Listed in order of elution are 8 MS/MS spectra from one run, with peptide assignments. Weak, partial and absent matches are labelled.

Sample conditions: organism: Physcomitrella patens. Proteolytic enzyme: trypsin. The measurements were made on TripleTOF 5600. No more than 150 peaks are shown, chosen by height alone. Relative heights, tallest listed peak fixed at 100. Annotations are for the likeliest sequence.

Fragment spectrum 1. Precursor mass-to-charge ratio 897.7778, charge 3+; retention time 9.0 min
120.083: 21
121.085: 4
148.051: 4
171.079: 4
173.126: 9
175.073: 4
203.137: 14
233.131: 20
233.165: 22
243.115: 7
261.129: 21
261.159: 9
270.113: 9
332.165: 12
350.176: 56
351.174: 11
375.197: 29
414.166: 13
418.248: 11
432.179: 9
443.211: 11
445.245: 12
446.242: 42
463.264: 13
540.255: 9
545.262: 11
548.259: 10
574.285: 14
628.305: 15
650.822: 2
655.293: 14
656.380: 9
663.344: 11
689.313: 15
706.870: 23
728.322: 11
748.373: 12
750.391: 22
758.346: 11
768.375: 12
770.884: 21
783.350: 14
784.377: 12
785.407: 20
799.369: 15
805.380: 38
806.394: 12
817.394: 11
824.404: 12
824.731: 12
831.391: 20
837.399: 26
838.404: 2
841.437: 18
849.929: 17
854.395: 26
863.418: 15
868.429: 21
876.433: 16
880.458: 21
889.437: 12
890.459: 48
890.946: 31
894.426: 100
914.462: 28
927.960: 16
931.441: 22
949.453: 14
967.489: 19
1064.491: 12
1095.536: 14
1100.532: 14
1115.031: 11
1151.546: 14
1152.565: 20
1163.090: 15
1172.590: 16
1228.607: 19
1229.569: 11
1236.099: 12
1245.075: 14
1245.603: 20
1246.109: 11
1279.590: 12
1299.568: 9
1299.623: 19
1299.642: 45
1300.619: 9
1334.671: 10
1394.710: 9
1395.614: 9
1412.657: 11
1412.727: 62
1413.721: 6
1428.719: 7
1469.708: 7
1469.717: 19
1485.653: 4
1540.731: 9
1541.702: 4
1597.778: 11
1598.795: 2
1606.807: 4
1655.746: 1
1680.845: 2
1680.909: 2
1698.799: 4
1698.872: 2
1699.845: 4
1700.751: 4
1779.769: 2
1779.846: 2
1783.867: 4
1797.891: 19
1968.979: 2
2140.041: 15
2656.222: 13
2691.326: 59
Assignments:
* 203.137 = y2
* 350.176 = y3
* 463.264 = y4
* 663.344 = y6
* 837.399 = y8
* 894.426 = y9
* 1151.546 = y12
* 261.159 = b2
* 375.197 = b3
* 446.242 = b4
* 656.380 = b6
* 785.407 = b7
* 914.462 = b8
* 1100.532 = b10
* 1228.607 = b11
* 1299.623 = b12
* 1412.727 = b13
* 1469.717 = b14
* 1597.778 = b16
* 1797.891 = b18
* 332.165 = y3-H2O
* 445.245 = y4-H2O
* 1394.710 = b13-H2O
* 1680.845 = b17-H2O
* 2140.041 = b22-H2O
* 233.165 = a2
* 418.248 = a4
* 2691.326 = prec
* 655.293 = PIEEGE internal
* 120.083 = F immonium
* 121.085 = F immonium 13C
* 838.404 = y8 13C
* 1300.619 = b12 13C
* 1413.721 = b13 13C
* 1598.795 = b16 13C
ID: LFNAPIEEGEQAIGAGTVGSSEAIM[Oxidation]LA
Estimated confidence: 0.99
Modifications: oxidation on M25 | Measured neutral mass: 2690.312 Da

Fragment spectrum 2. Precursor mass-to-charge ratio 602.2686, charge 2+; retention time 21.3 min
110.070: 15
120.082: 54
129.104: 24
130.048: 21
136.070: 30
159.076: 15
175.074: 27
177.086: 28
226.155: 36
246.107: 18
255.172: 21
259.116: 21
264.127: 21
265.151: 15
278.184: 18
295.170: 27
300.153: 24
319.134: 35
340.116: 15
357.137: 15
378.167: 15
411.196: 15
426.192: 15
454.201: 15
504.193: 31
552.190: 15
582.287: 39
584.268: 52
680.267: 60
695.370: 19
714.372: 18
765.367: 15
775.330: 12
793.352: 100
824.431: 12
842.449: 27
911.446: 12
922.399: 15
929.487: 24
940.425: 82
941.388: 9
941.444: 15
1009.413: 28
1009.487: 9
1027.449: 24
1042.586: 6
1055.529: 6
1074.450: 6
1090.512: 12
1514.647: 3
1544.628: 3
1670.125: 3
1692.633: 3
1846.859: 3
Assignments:
* 177.086 = y2
* 226.155 = b2
* 680.267 = b6
* 793.352 = b7
* 940.425 = b8
* 1027.449 = b9
* 159.076 = y2-H2O
* 246.107 = y3-H2O
* 582.287 = b6-H3PO4
* 695.370 = b7-H3PO4
* 775.330 = b7-H2O
* 842.449 = b8-H3PO4
* 922.399 = b8-H2O
* 929.487 = b9-H3PO4
* 300.153 = GEL internal
* 120.082 = F immonium
ID: KPS[Phospho]TGELFSSA
Estimated confidence: 0.80
Competing matches: KPST[Phospho]GELFSSA (0.20)
The site of the modification is ambiguous.
Measured neutral mass: 1202.523 Da

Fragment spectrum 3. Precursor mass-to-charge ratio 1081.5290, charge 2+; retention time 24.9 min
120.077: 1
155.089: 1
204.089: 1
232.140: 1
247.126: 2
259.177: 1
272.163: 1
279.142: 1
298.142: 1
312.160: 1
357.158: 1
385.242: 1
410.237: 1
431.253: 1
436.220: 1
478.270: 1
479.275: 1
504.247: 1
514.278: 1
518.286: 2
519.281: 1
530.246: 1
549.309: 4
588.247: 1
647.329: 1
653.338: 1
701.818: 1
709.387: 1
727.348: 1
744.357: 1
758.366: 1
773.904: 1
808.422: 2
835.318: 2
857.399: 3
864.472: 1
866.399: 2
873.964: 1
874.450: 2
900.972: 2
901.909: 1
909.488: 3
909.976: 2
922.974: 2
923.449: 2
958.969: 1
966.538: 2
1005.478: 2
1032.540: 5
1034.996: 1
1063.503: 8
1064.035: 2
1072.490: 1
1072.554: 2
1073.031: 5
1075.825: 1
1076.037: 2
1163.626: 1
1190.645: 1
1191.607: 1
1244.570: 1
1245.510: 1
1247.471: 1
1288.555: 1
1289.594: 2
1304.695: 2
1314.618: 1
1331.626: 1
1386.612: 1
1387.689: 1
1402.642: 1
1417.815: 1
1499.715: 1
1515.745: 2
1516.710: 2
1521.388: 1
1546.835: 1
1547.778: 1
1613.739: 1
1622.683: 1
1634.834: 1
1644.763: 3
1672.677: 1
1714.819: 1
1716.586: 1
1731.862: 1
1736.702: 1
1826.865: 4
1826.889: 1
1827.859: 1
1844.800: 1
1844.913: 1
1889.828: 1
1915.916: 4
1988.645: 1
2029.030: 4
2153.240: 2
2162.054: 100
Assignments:
* 247.126 = y2
* 431.253 = y4
* 518.286 = y5
* 647.329 = y6
* 874.450 = y8
* 1516.710 = y14
* 1613.739 = y15
* 478.270 = b4
* 549.309 = b5
* 864.472 = b8
* 1402.642 = b13
* 701.818 = b13++
* 1515.745 = b14
* 758.366 = b14++
* 1644.763 = b15
* 866.399 = b16++
* 1844.913 = b17
* 1915.916 = b18
* 2029.030 = b19
* 958.969 = y18-H2O++
* 1190.645 = b12-H3PO4
* 1304.695 = b13-H3PO4
* 709.387 = b14-H3PO4++
* 773.904 = b15-H3PO4++
* 857.399 = b16-H2O++
* 1826.889 = b17-H2O
* 873.964 = b17-H3PO4++
* 909.488 = b18-H3PO4++
* 1032.540 = prec-H3PO4++
* 1073.031 = prec-NH3++
* 385.242 = SLAL internal
* 479.275 = b4 13C
ID: LNIHAPAFGS[Phospho]TVNLESLALD
Estimated confidence: 0.65
Competing matches: LNIHAPAFGST[Phospho]VNLESLALD (0.30)
The site of the modification is ambiguous.
Measured neutral mass: 2161.043 Da

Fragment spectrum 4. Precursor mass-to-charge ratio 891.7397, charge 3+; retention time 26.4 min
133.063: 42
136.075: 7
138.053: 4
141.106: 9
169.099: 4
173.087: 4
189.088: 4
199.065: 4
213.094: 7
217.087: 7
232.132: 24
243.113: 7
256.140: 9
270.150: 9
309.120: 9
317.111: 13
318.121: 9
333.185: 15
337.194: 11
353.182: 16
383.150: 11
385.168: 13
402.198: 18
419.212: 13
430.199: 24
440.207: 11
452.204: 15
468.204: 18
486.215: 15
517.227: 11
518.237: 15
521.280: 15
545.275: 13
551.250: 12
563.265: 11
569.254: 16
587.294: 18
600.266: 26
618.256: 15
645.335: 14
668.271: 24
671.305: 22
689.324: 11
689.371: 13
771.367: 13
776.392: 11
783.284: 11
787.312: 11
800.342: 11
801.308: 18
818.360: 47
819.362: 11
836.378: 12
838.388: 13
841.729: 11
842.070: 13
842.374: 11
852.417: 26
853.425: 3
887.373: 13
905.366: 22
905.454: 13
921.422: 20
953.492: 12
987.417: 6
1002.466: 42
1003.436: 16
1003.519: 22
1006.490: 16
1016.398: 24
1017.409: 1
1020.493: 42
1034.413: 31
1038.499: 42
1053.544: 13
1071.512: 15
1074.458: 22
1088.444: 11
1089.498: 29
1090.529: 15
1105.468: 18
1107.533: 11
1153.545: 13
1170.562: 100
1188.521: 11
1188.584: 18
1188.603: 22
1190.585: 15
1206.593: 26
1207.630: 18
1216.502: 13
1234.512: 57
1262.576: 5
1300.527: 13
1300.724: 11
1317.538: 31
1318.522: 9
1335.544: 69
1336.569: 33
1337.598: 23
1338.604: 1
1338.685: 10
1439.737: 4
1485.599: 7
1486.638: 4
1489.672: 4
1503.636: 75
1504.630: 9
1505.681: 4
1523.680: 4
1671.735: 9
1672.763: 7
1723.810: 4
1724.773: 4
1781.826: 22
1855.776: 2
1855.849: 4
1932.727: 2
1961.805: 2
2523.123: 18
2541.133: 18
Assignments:
* 133.063 = y1
* 232.132 = y2
* 563.265 = y5
* 1002.466 = y10
* 1170.562 = y12
* 317.111 = b3
* 430.199 = b4
* 517.227 = b5
* 689.324 = b7
* 818.360 = b8
* 1034.413 = b10
* 1105.468 = b11
* 1234.512 = b12
* 1335.544 = b13
* 1503.636 = b15
* 1671.735 = b17
* 1855.849 = b19
* 2541.133 = b26
* 1153.545 = y12-NH3
* 600.266 = b6-H2O
* 671.305 = b7-H2O
* 800.342 = b8-H2O
* 887.373 = b9-H2O
* 1016.398 = b10-H2O
* 1088.444 = b11-NH3
* 1216.502 = b12-H2O
* 1317.538 = b13-H2O
* 1318.522 = b13-NH3
* 1486.638 = b15-NH3
* 2523.123 = b26-H2O
* 402.198 = a4
* 169.099 = PA internal
* 189.088 = ST internal
* 353.182 = PAPS internal
* 569.254 = PSPASE internal
* 819.362 = b8 13C
* 1017.409 = b10-H2O 13C
* 1504.630 = b15 13C
ID: DSNLSTAESEAETPAPAPSPASETTVN
Estimated confidence: 0.99
Modifications: none | Measured neutral mass: 2672.197 Da

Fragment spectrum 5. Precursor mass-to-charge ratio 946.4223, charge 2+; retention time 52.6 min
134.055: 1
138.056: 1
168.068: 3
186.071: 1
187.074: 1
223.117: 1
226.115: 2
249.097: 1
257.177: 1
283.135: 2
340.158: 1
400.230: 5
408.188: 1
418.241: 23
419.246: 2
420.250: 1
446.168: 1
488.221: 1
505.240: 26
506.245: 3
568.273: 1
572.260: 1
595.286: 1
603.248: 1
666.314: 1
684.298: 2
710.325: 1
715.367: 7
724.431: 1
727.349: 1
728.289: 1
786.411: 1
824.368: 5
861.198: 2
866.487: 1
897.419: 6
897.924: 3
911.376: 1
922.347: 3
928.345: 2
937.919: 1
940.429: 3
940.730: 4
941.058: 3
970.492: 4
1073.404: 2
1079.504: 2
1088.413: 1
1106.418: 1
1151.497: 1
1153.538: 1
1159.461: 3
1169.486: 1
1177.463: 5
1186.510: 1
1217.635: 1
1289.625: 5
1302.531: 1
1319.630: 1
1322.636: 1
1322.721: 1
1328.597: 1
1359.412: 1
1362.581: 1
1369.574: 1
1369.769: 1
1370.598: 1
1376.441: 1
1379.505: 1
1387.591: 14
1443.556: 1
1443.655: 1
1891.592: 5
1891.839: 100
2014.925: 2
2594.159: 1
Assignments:
* 408.188 = y4
* 505.240 = y5
* 715.367 = y7
* 786.411 = y8
* 970.492 = y10
* 684.298 = b6
* 922.347 = b8
* 1106.418 = b10
* 1177.463 = b11
* 1387.591 = b13
* 488.221 = y5-NH3
* 824.368 = b8-H3PO4
* 1088.413 = b10-H2O
* 1079.504 = b11-H3PO4
* 1159.461 = b11-H2O
* 1289.625 = b13-H3PO4
* 1369.574 = b13-H2O
* 897.419 = prec-H3PO4++
* 937.919 = prec-NH3++
* 340.158 = PQGG internal
* 506.245 = y5 13C
* 897.924 = prec-H3PO4++ 13C
ID: FSPHTNS[Phospho]APSAPLPQGGF
Estimated confidence: 0.70
Competing matches: FS[Phospho]PHTNSAPSAPLPQGGF (0.15)
The site of the modification is ambiguous.
Measured neutral mass: 1890.830 Da

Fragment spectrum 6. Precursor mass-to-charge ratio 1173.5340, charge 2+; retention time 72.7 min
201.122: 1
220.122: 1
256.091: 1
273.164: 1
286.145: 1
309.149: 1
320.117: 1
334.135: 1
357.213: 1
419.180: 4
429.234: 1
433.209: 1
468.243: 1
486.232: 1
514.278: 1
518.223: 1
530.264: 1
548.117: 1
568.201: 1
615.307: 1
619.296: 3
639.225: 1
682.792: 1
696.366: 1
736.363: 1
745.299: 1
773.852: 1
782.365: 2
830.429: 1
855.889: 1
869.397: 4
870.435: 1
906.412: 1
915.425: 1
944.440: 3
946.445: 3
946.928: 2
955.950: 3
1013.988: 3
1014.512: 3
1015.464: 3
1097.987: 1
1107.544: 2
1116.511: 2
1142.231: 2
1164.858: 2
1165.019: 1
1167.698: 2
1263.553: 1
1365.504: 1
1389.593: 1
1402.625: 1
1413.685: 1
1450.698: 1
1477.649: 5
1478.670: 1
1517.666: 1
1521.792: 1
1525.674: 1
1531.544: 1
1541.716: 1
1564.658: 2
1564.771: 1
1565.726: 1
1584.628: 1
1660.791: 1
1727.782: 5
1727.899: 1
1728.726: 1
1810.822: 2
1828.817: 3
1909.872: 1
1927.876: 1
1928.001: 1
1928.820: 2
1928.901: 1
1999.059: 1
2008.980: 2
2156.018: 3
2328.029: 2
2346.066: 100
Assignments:
* 419.180 = y4
* 619.296 = y6
* 782.365 = y7
* 869.397 = y8
* 1402.625 = y13
* 1517.666 = y14
* 615.307 = b5
* 944.440 = b8
* 1015.464 = b9
* 1116.511 = b10
* 1263.553 = b11
* 682.792 = b12++
* 1727.782 = b15
* 1828.817 = b16
* 1927.876 = b17
* 1013.988 = b18++
* 2156.018 = b19
* 696.366 = b6-H2O
* 1413.685 = b13-CH4SO
* 773.852 = b14-H2O++
* 855.889 = b15-NH3++
* 1810.822 = b16-H2O
* 906.412 = b16-NH3++
* 1909.872 = b17-H2O
* 955.950 = b17-NH3++
* 2008.980 = b18-H2O
* 1165.019 = prec-NH3++
* 2346.066 = prec
* 429.234 = LDTV internal
ID: ERLDTVDDATM[Oxidation]TLSYTVVEGD
Estimated confidence: 0.99
Modifications: oxidation on M11 | Measured neutral mass: 2345.053 Da

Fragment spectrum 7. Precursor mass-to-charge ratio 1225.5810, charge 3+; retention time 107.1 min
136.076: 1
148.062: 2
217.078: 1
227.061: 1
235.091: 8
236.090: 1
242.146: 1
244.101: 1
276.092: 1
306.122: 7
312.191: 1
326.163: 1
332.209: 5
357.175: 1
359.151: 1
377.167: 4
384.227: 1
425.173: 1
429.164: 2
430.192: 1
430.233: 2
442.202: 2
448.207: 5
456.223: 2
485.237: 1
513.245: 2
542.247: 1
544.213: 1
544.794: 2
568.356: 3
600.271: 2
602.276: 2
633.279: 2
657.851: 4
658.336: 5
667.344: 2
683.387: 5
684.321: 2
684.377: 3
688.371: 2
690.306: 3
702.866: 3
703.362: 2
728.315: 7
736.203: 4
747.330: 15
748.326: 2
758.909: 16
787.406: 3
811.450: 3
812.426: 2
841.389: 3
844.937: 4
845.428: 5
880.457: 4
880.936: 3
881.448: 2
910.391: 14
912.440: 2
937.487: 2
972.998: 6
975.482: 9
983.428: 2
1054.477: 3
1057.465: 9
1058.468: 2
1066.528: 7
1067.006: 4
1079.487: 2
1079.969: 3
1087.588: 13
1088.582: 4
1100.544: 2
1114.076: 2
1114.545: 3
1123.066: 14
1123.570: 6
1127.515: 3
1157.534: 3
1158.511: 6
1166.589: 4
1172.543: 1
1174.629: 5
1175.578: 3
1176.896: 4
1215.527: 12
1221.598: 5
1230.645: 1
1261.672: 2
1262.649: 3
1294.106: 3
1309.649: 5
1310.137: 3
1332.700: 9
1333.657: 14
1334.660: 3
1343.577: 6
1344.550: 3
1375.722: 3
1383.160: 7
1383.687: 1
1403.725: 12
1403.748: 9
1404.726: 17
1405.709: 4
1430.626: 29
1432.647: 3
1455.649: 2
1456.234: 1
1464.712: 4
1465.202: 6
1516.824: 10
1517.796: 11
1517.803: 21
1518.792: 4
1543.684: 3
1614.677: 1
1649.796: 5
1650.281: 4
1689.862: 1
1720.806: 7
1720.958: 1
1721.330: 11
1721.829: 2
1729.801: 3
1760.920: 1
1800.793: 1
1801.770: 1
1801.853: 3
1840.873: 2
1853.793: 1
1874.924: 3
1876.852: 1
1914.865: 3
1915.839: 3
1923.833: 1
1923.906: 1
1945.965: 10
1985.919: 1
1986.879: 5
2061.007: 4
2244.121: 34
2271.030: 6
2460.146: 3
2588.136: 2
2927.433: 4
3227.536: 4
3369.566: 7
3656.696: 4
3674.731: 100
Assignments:
* 148.062 = y1
* 235.091 = y2
* 377.167 = y4
* 448.207 = y5
* 633.279 = y7
* 690.306 = y8
* 747.330 = y9
* 910.391 = y10
* 1057.465 = y11
* 1158.511 = y12
* 1215.527 = y13
* 1343.577 = y14
* 1430.626 = y15
* 1543.684 = y16
* 1729.801 = y18
* 1800.793 = y19
* 1915.839 = y20
* 1986.879 = y21
* 2588.136 = y28
* 568.356 = b5
* 683.387 = b6
* 811.450 = b7
* 1087.588 = b9
* 1174.629 = b10
* 1261.672 = b11
* 1332.700 = b12
* 1403.725 = b13
* 1516.824 = b14
* 758.909 = b14++
* 787.406 = b15++
* 844.937 = b16++
* 880.457 = b17++
* 1874.924 = b18
* 1945.965 = b19
* 2061.007 = b20
* 1066.528 = b21++
* 1123.066 = b22++
* 1166.589 = b23++
* 1309.649 = b26++
* 1383.160 = b27++
* 1464.712 = b28++
* 3227.536 = b32
* 1649.796 = b33++
* 3369.566 = b34
* 1720.806 = b35++
* 359.151 = y4-H2O
* 430.192 = y5-H2O
* 657.851 = b12-H2O++
* 658.336 = b12-NH3++
* 1114.076 = b22-H2O++
* 1114.545 = b22-NH3++
* 1221.598 = b24-H2O++
* 3674.731 = prec
* 136.076 = Y immonium
* 748.326 = y9 13C
* 1058.468 = y11 13C
* 1088.582 = b9 13C
* 1123.570 = b22++ 13C
* 1404.726 = b13 13C
* 1465.202 = b28++ 13C
ID: RVQLADQYLSSAALGDAN[Deamidated]ADAISQGTFYGGGQAAASE
Estimated confidence: 0.95
Modifications: deamidation on N18 | Measured neutral mass: 3673.721 Da

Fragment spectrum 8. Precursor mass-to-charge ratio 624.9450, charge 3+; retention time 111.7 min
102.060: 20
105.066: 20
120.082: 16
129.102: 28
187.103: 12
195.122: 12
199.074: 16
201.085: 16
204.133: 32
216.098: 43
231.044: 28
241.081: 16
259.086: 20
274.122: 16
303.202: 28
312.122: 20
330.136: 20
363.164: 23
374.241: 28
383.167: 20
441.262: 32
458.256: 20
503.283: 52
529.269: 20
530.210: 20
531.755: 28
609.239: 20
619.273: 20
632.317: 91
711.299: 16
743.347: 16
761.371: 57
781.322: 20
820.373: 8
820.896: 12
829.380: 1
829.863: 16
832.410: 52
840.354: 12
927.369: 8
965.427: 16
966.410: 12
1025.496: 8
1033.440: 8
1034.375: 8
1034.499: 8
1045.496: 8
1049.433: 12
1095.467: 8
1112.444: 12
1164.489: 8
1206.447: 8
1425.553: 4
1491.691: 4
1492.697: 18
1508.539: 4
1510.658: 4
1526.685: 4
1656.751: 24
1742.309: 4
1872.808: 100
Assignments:
* 204.133 = y2
* 303.202 = y3
* 374.241 = y4
* 503.283 = y5
* 632.317 = y6
* 761.371 = y7
* 832.410 = y8
* 840.354 = b5
* 927.369 = b6
* 1112.444 = b8
* 129.102 = y1-H2O
* 743.347 = y7-H2O
* 619.273 = prec-NH3+++
* 1872.808 = prec
* 120.082 = F immonium
ID: KVC[Glutathione]GFSNAEEEAVGK
Estimated confidence: 0.80
Measured neutral mass: 1871.813 Da